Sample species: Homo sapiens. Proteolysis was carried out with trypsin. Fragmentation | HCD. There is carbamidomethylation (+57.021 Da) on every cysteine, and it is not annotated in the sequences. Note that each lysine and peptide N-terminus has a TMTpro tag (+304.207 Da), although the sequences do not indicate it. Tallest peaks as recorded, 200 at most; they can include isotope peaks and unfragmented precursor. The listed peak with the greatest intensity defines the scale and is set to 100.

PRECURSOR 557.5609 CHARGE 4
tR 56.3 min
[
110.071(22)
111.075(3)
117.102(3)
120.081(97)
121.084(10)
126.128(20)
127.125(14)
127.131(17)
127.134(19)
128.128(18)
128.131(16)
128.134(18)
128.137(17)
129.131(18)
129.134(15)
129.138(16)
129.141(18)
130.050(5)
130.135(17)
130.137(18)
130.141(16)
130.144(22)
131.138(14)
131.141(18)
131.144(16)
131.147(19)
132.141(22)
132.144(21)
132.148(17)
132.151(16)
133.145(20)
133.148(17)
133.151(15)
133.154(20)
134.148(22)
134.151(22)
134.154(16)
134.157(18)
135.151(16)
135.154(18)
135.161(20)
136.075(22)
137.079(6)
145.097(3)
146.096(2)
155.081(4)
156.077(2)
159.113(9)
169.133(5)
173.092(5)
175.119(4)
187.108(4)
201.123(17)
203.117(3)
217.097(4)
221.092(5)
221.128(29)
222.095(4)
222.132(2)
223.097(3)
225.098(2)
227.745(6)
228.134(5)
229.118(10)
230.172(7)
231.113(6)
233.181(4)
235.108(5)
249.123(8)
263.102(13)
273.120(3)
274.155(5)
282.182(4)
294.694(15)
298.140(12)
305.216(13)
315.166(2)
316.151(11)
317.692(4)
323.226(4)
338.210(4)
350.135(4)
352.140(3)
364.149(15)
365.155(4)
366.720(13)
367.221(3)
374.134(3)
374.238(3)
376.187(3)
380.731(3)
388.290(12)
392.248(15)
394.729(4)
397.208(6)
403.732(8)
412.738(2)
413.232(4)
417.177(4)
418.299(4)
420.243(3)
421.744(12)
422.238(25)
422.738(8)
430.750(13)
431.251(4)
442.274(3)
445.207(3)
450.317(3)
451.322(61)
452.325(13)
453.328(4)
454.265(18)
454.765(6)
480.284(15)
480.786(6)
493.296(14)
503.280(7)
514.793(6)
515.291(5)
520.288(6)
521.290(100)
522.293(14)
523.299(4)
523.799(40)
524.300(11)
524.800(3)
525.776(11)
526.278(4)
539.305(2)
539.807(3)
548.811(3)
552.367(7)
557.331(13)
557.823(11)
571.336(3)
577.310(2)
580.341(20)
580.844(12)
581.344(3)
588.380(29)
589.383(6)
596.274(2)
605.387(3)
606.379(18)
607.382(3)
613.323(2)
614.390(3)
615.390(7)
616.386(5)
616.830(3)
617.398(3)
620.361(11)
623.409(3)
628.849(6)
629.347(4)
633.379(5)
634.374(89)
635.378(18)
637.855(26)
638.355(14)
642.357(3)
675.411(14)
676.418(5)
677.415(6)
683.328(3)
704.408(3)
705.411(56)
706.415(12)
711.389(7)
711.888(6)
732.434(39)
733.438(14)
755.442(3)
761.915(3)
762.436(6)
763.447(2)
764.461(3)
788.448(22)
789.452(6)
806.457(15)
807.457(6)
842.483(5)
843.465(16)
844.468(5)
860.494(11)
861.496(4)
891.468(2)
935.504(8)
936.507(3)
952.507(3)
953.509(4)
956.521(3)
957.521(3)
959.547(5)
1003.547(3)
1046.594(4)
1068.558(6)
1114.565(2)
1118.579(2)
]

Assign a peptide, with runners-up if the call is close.
#1 SELATFDLSVQGSHK [very high, 99%]

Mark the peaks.
y1 +K 451.32
y2 +H 588.38
y2²⁺ 294.69
y3 +S 675.41
y3²⁺ 338.21
y4 +G 732.43
y4²⁺ 366.72
y5 +Q 860.49
y5²⁺ 430.75
y6²⁺ +V 480.28
y7 +S 1046.59
y7²⁺ 523.80
y8²⁺ +L 580.34
y9²⁺ +D 637.86
y10²⁺ +F 711.39
y11²⁺ +T 761.92
b1 +S 392.25
b2 +E 521.29
b3 +L 634.37
b4 +A 705.41
b5 +T 806.46
b7 +FD 1068.56
y5-H2O 842.48
y5-NH3 843.47
y5-H2O²⁺ 421.74
y5-NH3²⁺ 422.24
y7-H2O²⁺ 514.79
y8-H2O²⁺ 571.34
y9-H2O²⁺ 628.85
b2-H2O 503.28
b5-H2O 788.45
a2 493.30
a3 606.38
a4 677.42
int. AT-CO 145.10
int. AT-H2O 155.08
int. SV-CO 159.11
int. AT 173.09
int. SV 187.11
int. LS 201.12
int. TF-CO 221.13
int. SH 225.10
int. VQ 228.13
int. DL 229.12
int. TF-H2O 231.11
int. FD-CO 235.11
int. TF 249.12
int. FD 263.10
int. QGS 273.12
int. DLS-H2O 298.14
int. SVQ 315.17
int. DLS 316.15
int. TFD 364.15
int. FDL 376.19
immonium H 110.07
immonium F 120.08
tag ion 305.22
reporter 126.13
reporter 127.13
reporter 127.13
reporter 127.13
reporter 128.13
reporter 128.13
reporter 128.13
reporter 128.14
reporter 129.13
reporter 129.13
reporter 129.14
reporter 129.14
reporter 130.14
reporter 130.14
reporter 130.14
reporter 130.14
reporter 131.14
reporter 131.14
reporter 131.14
reporter 131.15
reporter 132.14
reporter 132.14
reporter 132.15
reporter 132.15
reporter 133.15
reporter 133.15
reporter 133.15
reporter 133.15
reporter 134.15
reporter 134.15
reporter 134.15
reporter 134.16
reporter 135.15
reporter 135.15
reporter 135.16
immonium H M+1 111.08
immonium F M+1 121.08
int. TF-CO M+1 222.13
int. TFD M+1 365.16
y4²⁺ M+1 367.22
y5-NH3²⁺ M+1 422.74
y5²⁺ M+1 431.25
y1 M+1 452.33
y1 M+2 453.33
y6²⁺ M+1 480.79
y7-H2O²⁺ M+1 515.29
b2 M+1 522.29
b2 M+2 523.30
y7²⁺ M+1 524.30
y7²⁺ M+2 524.80
y8²⁺ M+1 580.84
y8²⁺ M+2 581.34
y2 M+1 589.38
a3 M+1 607.38
y9-H2O²⁺ M+1 629.35
b3 M+1 635.38
y9²⁺ M+1 638.36
y3 M+1 676.42
b4 M+1 706.42
y10²⁺ M+1 711.89
b5-H2O M+1 789.45
b5 M+1 807.46
y5-NH3 M+1 844.47
y5 M+1 861.50
Apparently also in the isolation window: TVDISDLATK [z=3] - y2 552.37, b3 620.36, y3 623.41, b4 733.44, b6 935.50